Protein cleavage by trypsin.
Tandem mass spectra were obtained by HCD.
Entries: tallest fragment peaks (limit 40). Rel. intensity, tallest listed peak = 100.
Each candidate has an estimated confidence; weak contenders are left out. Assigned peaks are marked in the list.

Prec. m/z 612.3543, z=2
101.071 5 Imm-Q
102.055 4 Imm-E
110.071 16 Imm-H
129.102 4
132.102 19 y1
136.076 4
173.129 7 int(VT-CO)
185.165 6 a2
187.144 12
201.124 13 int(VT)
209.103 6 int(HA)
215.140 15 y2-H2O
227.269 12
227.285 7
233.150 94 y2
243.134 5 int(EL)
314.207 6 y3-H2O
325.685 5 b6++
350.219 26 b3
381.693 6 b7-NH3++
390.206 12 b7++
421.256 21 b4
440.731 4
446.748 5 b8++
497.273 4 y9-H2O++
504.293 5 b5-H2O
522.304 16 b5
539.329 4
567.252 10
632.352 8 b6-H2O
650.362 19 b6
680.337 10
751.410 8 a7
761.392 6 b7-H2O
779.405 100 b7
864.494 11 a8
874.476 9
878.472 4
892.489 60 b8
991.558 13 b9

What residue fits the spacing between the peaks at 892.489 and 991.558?
The gap comes to 99.069. The residue that fits is valine (V), residue mass 99.068.

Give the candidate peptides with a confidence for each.
VLHATQELVTL [99%]

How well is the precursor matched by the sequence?
Theoretical m/z = 612.3533, thus error = +1.6 ppm.